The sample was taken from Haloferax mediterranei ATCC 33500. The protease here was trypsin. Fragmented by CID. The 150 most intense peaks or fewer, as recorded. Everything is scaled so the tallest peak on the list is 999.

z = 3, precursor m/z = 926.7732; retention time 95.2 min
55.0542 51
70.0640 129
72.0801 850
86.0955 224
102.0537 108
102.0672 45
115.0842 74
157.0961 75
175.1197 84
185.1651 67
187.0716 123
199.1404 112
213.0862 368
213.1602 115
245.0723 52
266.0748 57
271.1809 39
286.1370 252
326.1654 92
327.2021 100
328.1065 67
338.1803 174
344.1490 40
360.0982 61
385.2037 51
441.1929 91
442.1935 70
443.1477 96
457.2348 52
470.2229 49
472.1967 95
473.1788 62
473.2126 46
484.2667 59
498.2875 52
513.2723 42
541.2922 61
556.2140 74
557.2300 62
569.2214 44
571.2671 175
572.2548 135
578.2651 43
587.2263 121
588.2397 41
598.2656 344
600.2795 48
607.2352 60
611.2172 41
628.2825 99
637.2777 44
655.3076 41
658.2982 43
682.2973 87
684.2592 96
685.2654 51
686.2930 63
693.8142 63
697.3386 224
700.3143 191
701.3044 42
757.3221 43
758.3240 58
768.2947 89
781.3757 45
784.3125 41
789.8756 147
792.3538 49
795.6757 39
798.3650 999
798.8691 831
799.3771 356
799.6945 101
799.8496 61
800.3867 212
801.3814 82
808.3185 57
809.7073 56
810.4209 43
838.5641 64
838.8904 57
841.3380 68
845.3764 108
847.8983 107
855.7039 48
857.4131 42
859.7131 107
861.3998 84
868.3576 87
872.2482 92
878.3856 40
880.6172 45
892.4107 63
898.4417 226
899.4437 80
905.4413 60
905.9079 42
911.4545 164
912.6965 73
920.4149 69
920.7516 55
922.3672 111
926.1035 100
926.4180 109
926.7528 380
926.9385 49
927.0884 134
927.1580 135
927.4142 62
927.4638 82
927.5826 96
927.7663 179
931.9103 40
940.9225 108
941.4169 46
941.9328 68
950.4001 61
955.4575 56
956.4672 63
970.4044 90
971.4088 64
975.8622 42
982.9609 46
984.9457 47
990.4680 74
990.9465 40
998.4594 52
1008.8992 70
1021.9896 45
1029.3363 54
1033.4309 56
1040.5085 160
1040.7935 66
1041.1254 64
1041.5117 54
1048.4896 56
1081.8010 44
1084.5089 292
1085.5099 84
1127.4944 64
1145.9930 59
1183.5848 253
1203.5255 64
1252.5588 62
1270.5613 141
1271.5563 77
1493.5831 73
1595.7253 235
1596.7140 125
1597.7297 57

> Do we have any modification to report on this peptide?
The answer is no.

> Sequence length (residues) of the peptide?
Number of residues: 25.

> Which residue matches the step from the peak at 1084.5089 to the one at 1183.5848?
They sit 99.0759 apart, and that matches valine (V) (residue mass 99.0684).

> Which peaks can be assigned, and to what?
175.1197 -> y1 +R, 338.1803 -> y2 +Y, 598.2656 -> y4 +EM, 697.3386 -> y5 +V, 810.4209 -> y6 +L, 911.4545 -> y7 +T, 1040.5085 -> y8 +E, 578.2651 -> y9^2+ +D, 1270.5613 -> y10 +D, 1595.7253 -> y13 +PDI, 798.3650 -> y13^2+, 847.8983 -> y14^2+ +V, 940.9225 -> y16^2+ +GE, 990.4680 -> y17^2+ +V, 213.1602 -> b2 +VL, 457.2348 -> b4 +DE, 572.2548 -> b5 +D, 700.3143 -> b7 +GA, 898.4417 -> b9 +VV, 955.4575 -> b10 +G, 1084.5089 -> b11 +E, 1183.5848 -> b12 +V, 1252.5588 -> y10-18, 682.2973 -> b7-18, 781.3757 -> b8-18, 185.1651 -> a2, 157.0961 -> int VG, 187.0716 -> int GE, 213.0862 -> int PD, 286.1370 -> int VGE, 327.2021 -> int GAVV, 685.2654 -> int PDIDDE, 70.0640 -> immonium P, 72.0801 -> immonium V, 86.0955 -> immonium L/I, 102.0537 -> immonium E, 798.8691 -> y13^2+ M+1, 799.3771 -> y13^2+ M+2, 899.4437 -> b9 M+1, 941.4169 -> y16^2+ M+1, 956.4672 -> b10 M+1, 1041.5117 -> y8 M+1, 1085.5099 -> b11 M+1, 1271.5563 -> y10 M+1

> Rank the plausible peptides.
VLDEDGAVVGEVPDIDDETLVEMYR [secure]

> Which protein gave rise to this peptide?
2-oxo acid dehydrogenase (pdhA1, I3R8Q6), residues 14 to 38.

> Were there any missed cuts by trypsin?
Missed cleavages: none.